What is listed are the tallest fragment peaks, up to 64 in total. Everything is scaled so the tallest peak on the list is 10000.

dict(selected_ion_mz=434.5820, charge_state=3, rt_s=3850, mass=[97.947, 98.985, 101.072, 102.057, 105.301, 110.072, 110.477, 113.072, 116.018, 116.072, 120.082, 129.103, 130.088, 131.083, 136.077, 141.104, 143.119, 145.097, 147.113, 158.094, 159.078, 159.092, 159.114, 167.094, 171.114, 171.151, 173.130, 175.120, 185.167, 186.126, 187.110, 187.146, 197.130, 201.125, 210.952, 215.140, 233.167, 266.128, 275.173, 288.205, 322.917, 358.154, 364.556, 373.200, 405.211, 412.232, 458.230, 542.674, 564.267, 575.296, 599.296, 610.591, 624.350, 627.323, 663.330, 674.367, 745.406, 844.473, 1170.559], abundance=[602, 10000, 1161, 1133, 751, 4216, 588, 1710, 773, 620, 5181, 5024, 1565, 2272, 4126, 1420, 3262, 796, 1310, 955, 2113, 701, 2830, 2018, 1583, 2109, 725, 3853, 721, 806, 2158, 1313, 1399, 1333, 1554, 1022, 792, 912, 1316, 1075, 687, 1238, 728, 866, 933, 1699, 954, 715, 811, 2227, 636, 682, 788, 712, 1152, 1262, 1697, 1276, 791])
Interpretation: GTLSVVAVYH[Carbamidomethyl]AK
Est. probability: 0.60
Precursor neutral mass: 1300.724 Da
Peak assignments: 110.072: imm(H); 129.103: y_1-H2O; 130.088: y_1-NH3; 131.083: a_2; 136.077: imm(Y); 147.113: y_1; 159.078: b_2; 201.125: y_2-NH3; 373.200: y_6++; 412.232: y_3; 575.296: y_4; 674.367: y_5; 745.406: y_6; 844.473: y_7

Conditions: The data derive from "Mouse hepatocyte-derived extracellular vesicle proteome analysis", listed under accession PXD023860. Sample species: Mus musculus. Sample conditions: strain: AML12; material: extracellular vesicles from hepatocyte conditioned medium; genotype: wild type; medium: serum-free medium; time: 48 h conditioning; extract: ultracentrifugation EV pellet. Cleavage enzyme: trypsin. Spectra from Q Exactive.